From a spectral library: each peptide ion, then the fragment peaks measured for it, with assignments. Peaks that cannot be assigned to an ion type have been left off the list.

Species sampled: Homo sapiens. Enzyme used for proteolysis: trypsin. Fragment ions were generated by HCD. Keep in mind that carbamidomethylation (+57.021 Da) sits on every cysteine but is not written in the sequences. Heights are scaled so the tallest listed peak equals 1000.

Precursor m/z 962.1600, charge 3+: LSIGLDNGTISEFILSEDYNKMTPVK
120.081 | 313 "Imm-F",
129.102 | 135 "y1-H2O",
143.118 | 180 "int(IG-CO)",
147.113 | 268 "y1",
169.133 | 119 "int(PV-CO)",
171.113 | 177 "int(IG)",
173.128 | 551 "a2",
183.113 | 133 "b2-H2O",
197.128 | 127 "int(PV)",
201.123 | 754 "b2",
258.145 | 331 "int(SIG)",
284.197 | 151 "int(IGL)",
286.139 | 134 "int(GLD)",
296.196 | 397 "b3-H2O",
343.234 | 1000 "y3",
353.218 | 368 "b4-H2O",
364.150 | 117 "int(SEF)",
371.229 | 525 "b4",
399.223 | 238 "int(IGLD)",
444.281 | 265 "y4",
575.328 | 140 "y5",
612.807 | 263 "y10²⁺",
656.318 | 156 "y11²⁺",
712.857 | 170 "y12²⁺",
713.364 | 198 "y12²⁺+i",
842.937 | 122 "y14²⁺",
895.453 | 239 "y24³⁺",
950.975 | 376 "y16²⁺",
980.521 | 246 "y8",
1007.522 | 302 "y17²⁺",
1058.039 | 212 "y18²⁺",
1086.552 | 430 "y19²⁺",
1095.555 | 290 "y9",
1143.568 | 469 "y20²⁺",
1183.582 | 110 "b12-NH3",
1192.582 | 252 "y21-NH3²⁺",
1201.084 | 718 "y21²⁺",
1224.594 | 404 "y10",
1257.629 | 237 "y22²⁺",
1277.132 | 118 "y23-H2O²⁺",
1277.632 | 313 "y23-NH3²⁺",
1286.146 | 793 "y23²⁺",
1311.625 | 975 "y11",
1342.663 | 130 "y24²⁺",
1424.713 | 790 "y12",
1537.800 | 278 "y13",
1684.857 | 176 "y14",
1685.868 | 201 "y14+i",
1900.939 | 258 "y16"
ID confidence: 0.99

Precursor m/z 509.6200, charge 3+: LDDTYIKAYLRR
136.077 | 113 "Imm-Y",
175.120 | 365 "y1",
201.125 | 189 "a2",
229.120 | 111 "b2",
403.757 | 99 "y6²⁺",
460.298 | 119 "y7²⁺",
541.832 | 192 "y8²⁺",
592.356 | 430 "y9²⁺",
640.868 | 48 "y10-H2O²⁺",
641.359 | 110 "y10-NH3²⁺",
649.870 | 632 "y10²⁺",
698.381 | 91 "y11-H2O²⁺",
698.877 | 180 "y11-NH3²⁺",
707.384 | 1000 "y11²⁺",
789.484 | 62 "y6-NH3"
ID confidence: 0.99

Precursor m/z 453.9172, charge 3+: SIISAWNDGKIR
131.081 | 83 "int(SA-CO)",
159.076 | 62 "int(SA)",
159.091 | 287 "Imm-W",
173.128 | 1000 "a2",
175.119 | 88 "y1",
183.112 | 95 "b2-H2O",
201.123 | 277 "b2",
230.128 | 38 "int(AW-CO)",
258.123 | 37 "int(AW)",
288.202 | 37 "y2",
301.129 | 15 "int(WN)",
351.695 | 25 "y6²⁺",
416.295 | 11 "y3",
436.224 | 70 "y7-NH3²⁺",
444.736 | 119 "y7²⁺",
473.319 | 162 "y4",
480.255 | 100 "y8²⁺",
514.766 | 14 "y9-H2O²⁺",
523.771 | 165 "y9²⁺",
571.312 | 15 "y5-NH3",
580.313 | 56 "y10²⁺",
588.344 | 100 "y5",
685.362 | 60 "y6-NH3",
702.387 | 340 "y6",
871.435 | 29 "y7-NH3",
888.467 | 189 "y7",
959.501 | 110 "y8",
1046.539 | 82 "y9"
ID confidence: 0.99

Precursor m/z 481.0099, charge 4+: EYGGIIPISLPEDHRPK
129.102 | 176 "y1-H2O",
136.075 | 193 "Imm-Y",
173.128 | 312 "int(IS-CO)",
183.149 | 933 "int(IP-CO)",
199.107 | 64 "int(PE-CO)",
201.123 | 149 "int(IS)",
211.143 | 341 "int(IP)",
227.102 | 87 "int(PE)",
228.134 | 156 "int(GGI)",
244.164 | 105 "y2",
265.118 | 123 "a2",
269.166 | 93 "y4²⁺",
275.101 | 179 "b2-H2O",
278.112 | 69 "int(YGG)",
280.165 | 190 "int(PIS-H2O)",
294.166 | 80 "int(HR)",
298.175 | 356 "int(PIS)",
326.679 | 65 "y5²⁺",
332.123 | 326 "b3-H2O",
342.128 | 162 "int(PED)",
389.144 | 390 "b4-H2O",
391.196 | 77 "y6²⁺",
400.264 | 74 "y3",
407.155 | 184 "b4",
411.259 | 89 "int(IPIS)",
430.237 | 284 "y11³⁺",
430.720 | 175 "y7-H2O²⁺",
439.726 | 1000 "y7²⁺",
492.244 | 288 "a5",
496.268 | 82 "y8²⁺",
502.228 | 124 "b5-H2O",
520.238 | 255 "b5",
537.324 | 682 "y4",
539.784 | 353 "y9²⁺",
596.326 | 196 "y10²⁺",
633.321 | 66 "b6",
635.844 | 77 "y11-H2O²⁺",
644.852 | 347 "y11²⁺",
652.350 | 122 "y5",
781.393 | 103 "y6",
860.426 | 64 "y7-H2O",
878.445 | 926 "y7",
991.532 | 77 "y8",
1078.560 | 284 "y9"
ID confidence: 0.99